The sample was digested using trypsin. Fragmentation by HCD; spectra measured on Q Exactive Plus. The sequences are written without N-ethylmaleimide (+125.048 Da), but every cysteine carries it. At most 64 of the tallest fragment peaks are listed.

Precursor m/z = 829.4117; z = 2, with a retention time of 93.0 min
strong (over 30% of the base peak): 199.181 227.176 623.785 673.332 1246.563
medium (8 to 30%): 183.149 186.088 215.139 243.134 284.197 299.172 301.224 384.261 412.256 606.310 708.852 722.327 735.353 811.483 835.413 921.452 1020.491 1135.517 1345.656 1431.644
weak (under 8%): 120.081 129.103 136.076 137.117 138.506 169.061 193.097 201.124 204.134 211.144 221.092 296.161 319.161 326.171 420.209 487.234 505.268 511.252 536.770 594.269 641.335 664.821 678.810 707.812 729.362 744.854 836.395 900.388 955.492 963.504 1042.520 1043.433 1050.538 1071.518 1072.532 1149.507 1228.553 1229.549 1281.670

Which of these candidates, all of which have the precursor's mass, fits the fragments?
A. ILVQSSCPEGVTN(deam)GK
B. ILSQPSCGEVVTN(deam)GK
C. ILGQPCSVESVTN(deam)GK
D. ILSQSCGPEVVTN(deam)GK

Option: C; peptide: ILGQPCSVESVTN(deam)GK. Matched ions (b and y): 5 for A, 5 for B, 13 for C and 5 for D.

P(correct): 0.98
Assignments:
129.103: y1-H2O
186.088: internal-GQ
199.181: a2
201.124: internal-VT
204.134: y2
227.176: b2
284.197: b3
299.172: internal-LGQ
319.161: y3
384.261: a4
412.256: b4
420.209: y4
606.310: y6
623.785: y11^2+
678.810: y12-H2O^2+
707.812: y13-NH3^2+
735.353: y7
921.452: y9
1149.507: y10
1228.553: y11-H2O
1229.549: y11-H2O 13C
1246.563: y11
1431.644: y13